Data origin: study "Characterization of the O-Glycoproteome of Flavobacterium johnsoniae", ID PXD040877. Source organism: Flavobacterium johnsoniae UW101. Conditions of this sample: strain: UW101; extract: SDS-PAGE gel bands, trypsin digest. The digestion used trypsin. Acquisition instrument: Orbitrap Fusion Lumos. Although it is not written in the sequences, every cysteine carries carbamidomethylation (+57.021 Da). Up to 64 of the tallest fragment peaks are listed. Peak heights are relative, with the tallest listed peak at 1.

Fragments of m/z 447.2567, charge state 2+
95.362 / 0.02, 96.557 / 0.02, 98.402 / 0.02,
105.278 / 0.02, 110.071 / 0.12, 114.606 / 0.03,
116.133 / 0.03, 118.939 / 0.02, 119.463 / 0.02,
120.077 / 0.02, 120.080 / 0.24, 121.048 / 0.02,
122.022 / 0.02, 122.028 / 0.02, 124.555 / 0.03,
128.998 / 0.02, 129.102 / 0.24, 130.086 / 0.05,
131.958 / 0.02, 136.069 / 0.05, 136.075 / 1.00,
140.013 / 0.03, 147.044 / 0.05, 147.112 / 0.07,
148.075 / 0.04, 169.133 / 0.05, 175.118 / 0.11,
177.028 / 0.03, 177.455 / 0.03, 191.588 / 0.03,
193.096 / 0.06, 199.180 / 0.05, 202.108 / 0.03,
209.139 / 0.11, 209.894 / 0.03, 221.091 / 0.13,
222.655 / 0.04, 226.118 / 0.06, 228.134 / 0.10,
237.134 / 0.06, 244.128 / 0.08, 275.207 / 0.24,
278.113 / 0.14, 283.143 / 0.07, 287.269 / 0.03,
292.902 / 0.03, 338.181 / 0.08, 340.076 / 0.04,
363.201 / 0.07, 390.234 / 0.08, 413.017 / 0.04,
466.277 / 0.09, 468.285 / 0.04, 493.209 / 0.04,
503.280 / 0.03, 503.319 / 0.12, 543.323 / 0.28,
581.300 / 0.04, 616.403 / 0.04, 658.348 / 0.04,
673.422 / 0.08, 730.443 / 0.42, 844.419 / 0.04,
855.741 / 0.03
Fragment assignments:
y1 +K	147.112
y2 +K	275.207
y3 +D	390.234
y4 +I	503.319
y5 +L	616.403
y6 +G	673.422
y7 +G	730.443
b2 +YG	221.091
b3 +G	278.113
y1-H2O	129.102
y1-NH3	130.086
a2	193.096
internal-GGL	228.134
internal-DK	244.128
imm(Y)	136.075
Potential peptides:
* YGGLIDKK (0.99)
Modified residues: none | Chemical formula: C41H68N10O12 | Explained intensity: 53% | Cleavages seen: 7 of 7 | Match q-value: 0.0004 | Organism: Flavobacterium johnsoniae | Observed mass: 892.499 Da | Stretches of unproven order: none